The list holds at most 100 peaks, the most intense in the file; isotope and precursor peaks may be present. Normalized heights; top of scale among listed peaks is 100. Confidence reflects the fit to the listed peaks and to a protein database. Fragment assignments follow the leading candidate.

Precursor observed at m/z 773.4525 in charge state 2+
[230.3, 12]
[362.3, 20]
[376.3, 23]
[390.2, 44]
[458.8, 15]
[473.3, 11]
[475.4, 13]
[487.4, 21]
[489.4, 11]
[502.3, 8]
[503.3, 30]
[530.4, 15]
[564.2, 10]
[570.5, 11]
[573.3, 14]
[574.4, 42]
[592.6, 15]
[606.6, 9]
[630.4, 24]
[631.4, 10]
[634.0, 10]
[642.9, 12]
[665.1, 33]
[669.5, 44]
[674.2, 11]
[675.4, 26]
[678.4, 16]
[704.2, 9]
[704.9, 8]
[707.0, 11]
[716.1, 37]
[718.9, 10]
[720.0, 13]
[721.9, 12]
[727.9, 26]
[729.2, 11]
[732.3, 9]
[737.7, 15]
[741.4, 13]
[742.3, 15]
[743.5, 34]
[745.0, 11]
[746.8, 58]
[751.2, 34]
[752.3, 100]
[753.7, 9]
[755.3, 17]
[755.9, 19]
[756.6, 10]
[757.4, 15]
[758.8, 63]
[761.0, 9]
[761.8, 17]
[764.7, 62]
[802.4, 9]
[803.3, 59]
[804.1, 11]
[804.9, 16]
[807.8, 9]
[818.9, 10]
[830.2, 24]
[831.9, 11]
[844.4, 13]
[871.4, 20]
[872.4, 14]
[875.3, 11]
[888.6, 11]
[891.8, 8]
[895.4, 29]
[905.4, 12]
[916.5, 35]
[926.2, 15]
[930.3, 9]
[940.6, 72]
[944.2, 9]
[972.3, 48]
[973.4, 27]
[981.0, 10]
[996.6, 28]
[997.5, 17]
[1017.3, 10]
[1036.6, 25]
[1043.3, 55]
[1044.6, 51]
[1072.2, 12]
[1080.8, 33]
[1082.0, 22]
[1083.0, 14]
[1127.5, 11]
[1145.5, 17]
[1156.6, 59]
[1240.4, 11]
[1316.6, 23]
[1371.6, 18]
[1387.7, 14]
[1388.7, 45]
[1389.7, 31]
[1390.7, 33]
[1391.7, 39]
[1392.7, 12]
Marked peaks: a1+ 362.3 | b1+ 390.2 | a2+ 475.4 | y4+ 502.3 | b2+ 503.3 | y5+ 573.3 | b3+ 574.4 | y6+ 630.4 | y6+ isotope 631.4 | b4+ 675.4 | y7+ 743.5 | precursor-H2O++ 764.7 | b5+ 803.3 | b5+ isotope 804.1 | a6+ 888.6 | b6+ 916.5 | b8+ 1044.6 | y11+ 1156.6
Rank 1: (tmt)-C(cam)LATQLGATLLR (99%)
Formula: C64[13C]4H121N18[15N]O19S
Theoretical neutral mass: 1544.8911 Da
Share of listed intensity explained: 25%
Cleavages seen: 8 of 11
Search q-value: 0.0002
Organism: Homo sapiens
Measured neutral mass: 1544.890 Da
Order not fixed by the main ion series: T9-R12

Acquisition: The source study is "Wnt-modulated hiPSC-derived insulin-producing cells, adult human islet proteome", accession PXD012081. Organism(s): Homo sapiens. Sample details: run type: fraction series; material: hiPSC-derived pancreatic endocrine cells and adult pancreatic islets (mixed in TMT pool); extract: basic pH reversed-phase peptide fraction. The proteins had been digested by trypsin. MS/MS on Orbitrap Fusion, fragmentation by CID. The fragment scans are low resolution (about ±0.5 m/z).